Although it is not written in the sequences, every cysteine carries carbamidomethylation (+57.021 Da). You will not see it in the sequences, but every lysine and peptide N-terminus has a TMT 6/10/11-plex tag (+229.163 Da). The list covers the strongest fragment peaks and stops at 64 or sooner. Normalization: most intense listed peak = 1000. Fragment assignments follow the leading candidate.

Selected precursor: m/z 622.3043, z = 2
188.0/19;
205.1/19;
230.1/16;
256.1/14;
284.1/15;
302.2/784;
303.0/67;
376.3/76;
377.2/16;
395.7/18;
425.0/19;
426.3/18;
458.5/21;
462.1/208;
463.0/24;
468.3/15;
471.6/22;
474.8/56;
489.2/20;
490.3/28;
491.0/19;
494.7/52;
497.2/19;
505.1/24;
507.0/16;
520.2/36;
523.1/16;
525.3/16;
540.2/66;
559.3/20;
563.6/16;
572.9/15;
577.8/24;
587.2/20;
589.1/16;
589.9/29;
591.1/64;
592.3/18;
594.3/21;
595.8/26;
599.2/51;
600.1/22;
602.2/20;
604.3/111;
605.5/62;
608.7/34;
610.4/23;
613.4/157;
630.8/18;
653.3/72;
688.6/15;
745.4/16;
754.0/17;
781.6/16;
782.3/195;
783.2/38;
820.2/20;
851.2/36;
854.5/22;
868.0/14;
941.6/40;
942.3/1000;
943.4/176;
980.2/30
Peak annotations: 302.2: y2 | 462.1: y3 | 463.0: y3 M+1 | 490.3: b2 | 591.1: y4 | 592.3: y4 M+1 | 613.4: parent-H2O^2+ | 653.3: b3 | 782.3: b4 | 783.2: b4 M+1 | 942.3: b5 | 943.4: b5 M+1
Plausible peptides: {"FLYECPW": "99%"}
Modified residues: only the fixed ones; Precursor error: -0.5 ppm; Share of listed intensity explained: 66%; Cleavages seen: 4 of 6; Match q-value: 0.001; Source protein: Pyruvate carboxylase, mitochondrial (PC, P11498); Species: Homo sapiens; Observed mass: 1242.594 Da; Order not shown by the fragments: F1-L2, P6-W7

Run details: Taxonomy: Homo sapiens. Recorded for this sample: material: cells (streptavidin-enriched proximity-labeled proteins); genotype: doxycycline-inducible AT1R-APEX overexpression; extract: biotin-streptavidin enrichment; method: TMT multiplexed labeling, Orbitrap. Digestion enzyme: trypsin. The peptide ions were fragmented by CID. The fragment scans are low resolution (about ±0.5 m/z).